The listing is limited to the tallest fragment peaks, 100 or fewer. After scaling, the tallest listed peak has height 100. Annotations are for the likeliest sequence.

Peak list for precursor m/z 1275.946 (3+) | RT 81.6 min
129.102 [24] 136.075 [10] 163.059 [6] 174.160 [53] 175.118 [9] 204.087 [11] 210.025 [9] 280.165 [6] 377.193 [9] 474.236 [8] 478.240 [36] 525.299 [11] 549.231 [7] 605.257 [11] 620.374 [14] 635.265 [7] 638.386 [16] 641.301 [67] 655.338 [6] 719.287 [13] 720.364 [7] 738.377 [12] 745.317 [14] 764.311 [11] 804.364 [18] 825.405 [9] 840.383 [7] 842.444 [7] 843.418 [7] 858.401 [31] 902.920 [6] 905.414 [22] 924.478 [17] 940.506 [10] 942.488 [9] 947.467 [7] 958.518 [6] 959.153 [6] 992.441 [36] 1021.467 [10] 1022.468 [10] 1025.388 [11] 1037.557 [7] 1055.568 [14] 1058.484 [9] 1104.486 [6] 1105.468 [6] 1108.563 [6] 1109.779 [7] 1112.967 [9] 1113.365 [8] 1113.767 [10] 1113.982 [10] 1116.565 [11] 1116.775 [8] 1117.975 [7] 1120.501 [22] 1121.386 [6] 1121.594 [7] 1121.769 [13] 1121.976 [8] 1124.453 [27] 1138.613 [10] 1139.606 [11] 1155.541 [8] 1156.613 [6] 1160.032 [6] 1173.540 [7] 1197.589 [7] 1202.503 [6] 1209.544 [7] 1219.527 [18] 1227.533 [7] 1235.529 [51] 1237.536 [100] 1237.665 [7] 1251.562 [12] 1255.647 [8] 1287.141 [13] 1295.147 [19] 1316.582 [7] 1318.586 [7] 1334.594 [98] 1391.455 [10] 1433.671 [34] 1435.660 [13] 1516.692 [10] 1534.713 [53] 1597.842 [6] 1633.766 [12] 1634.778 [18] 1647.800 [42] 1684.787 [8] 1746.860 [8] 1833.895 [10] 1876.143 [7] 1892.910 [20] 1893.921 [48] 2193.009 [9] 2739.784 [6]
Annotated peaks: 175.118 (y1 +R); 377.193 (y2 +W[+15.9949]); 478.240 (y3 +T); 641.301 (y4 +Y); 804.364 (y5 +Y); 905.414 (y6 +T); 992.441 (y7 +S); 1120.501 (y8 +Q); 1235.529 (y9 +D); 1433.671 (y11 +VV); 1647.800 (y13 +IT); 1746.860 (y14 +V); 1833.895 (y15 +S); 1295.147 (y24++); 635.265 (b6); 764.311 (b7 +E); 1025.388 (b9 +NM[+15.9949]); 1124.453 (b10 +V); 1237.536 (b11 +I); 1334.594 (b12 +P); 1534.713 (b14 +TV); 1633.766 (b15 +V); 1173.540 (b11-CH4SO); 1219.527 (b11-H2O); 1316.582 (b12-H2O); 1516.692 (b14-H2O); 1209.544 (a11); 474.236 (internal NM[+15.9949]VI); 136.075 (imm(Y)); 1634.778 (b15 isotope)
Peptide candidates:
1) TDYPGTENM[+15.9949]VIPTVVGGGSTSVITVVDQSTYYTW[+15.9949]R (0.90)
Mods: oxidation on M9 and oxidation on W34
Calculated monoisotopic mass: 3824.8091 Da
Share of listed intensity explained: 51%
Cleavages seen: 21 of 34

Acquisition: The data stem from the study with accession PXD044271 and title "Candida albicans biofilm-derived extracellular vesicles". Material from Candida albicans was analysed. Recorded for this sample: strain: SC5314; material: biofilm-derived extracellular vesicles; medium: RPMI 1640 with HEPES; time: 48 h biofilm growth. For digestion, trypsin was used. Instrument: Q Exactive HF.